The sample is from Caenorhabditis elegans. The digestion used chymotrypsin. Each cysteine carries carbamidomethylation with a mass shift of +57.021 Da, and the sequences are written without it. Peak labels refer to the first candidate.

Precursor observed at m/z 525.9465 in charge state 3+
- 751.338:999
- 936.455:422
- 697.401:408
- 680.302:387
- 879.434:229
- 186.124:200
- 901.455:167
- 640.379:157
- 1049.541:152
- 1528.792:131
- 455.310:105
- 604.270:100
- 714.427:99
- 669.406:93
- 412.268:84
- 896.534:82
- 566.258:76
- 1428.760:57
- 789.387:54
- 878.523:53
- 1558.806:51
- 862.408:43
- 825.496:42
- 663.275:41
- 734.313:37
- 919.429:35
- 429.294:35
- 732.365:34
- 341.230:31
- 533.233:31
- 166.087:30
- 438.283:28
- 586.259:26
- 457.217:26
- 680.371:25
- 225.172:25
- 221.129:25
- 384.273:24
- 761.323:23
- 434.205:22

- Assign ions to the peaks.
  y1 +F (166.087), y4 +DRE (566.258), y5 +N (680.302), y6 +A (751.338), y7 +K (879.434), y8 +G (936.455), y9 +I (1049.541), b3 +RLA (341.230), b4 +A (412.268), b6 +DI (640.379), b7 +G (697.401), b8 +K (825.496), b9 +A (896.534), y3-17 (434.205), y5-17 (663.275), y6-17 (734.313), y7-17 (862.408), y8-17 (919.429), b7-17 (680.371), b9-18 (878.523), a4 (384.273), a7 (669.406), int. GK (186.124), int. ANDR (457.217)

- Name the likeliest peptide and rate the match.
    RLAADIGKANDREF 99%

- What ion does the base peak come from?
  The peak at m/z 751.338 comes from y6, that is, the last 6 residues (ANDREF), charge 1+.

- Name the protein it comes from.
  ADP/ATP translocase (Q17407), residues 144 to 157 (not unique: other genes encoding it, 1).

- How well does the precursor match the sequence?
  The calculated m/z comes out at 525.9461, for an error of +0.7 ppm.